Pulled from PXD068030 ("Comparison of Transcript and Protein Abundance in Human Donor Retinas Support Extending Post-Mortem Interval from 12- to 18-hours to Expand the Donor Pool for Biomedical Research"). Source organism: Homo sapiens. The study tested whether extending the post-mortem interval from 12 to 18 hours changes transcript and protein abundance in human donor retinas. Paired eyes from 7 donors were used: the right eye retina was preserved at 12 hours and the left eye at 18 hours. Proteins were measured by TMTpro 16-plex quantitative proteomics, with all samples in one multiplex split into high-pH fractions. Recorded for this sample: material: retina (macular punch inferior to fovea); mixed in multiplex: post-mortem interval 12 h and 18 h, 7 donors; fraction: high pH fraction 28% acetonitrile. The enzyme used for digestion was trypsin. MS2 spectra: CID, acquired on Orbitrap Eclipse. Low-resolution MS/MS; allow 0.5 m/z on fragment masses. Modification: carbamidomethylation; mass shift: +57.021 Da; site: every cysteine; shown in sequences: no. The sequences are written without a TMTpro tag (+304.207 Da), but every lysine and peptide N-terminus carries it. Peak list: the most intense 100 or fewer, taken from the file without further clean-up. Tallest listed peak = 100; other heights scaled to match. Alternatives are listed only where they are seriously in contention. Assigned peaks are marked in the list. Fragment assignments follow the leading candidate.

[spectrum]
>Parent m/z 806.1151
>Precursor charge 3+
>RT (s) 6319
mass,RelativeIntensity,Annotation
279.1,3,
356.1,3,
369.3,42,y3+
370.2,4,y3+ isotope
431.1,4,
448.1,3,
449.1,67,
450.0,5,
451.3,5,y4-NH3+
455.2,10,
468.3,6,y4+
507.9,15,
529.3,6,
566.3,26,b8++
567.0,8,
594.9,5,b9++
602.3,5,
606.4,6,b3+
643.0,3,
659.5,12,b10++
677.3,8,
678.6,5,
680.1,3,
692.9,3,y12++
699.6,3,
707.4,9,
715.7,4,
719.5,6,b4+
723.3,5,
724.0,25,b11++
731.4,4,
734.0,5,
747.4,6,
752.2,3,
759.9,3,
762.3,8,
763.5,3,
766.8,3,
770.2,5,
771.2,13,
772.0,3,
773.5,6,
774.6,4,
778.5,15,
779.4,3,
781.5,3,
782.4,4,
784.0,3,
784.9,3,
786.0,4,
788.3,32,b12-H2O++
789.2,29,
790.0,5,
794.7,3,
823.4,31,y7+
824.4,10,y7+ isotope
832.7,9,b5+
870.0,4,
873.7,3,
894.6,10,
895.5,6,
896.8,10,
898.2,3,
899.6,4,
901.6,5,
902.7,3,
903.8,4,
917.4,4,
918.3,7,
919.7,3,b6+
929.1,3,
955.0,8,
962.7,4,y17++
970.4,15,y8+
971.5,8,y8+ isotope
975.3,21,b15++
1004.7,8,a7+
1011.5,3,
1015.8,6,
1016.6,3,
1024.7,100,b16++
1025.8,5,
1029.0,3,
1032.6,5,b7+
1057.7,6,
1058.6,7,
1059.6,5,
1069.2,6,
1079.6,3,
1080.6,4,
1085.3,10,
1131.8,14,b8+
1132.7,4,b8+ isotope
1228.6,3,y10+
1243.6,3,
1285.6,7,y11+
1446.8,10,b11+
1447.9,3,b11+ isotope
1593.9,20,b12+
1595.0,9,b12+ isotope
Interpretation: TSLILSLVGEEFPEEVPPR
Conf.: 0.99
Formula: C104[13C]7H179N23[15N]2O34
Theoretical neutral mass: 2415.3222 Da
Intensity explained: 50%
Bond coverage: 13 of 18
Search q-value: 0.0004
Source protein: Mitochondrial Rho GTPase 2 (RHOT2, Q8IXI1)
Organism: Homo sapiens
Precursor neutral mass: 2415.323 Da
Residues the ladder does not order: T1-S2, P13-E15, P17-R19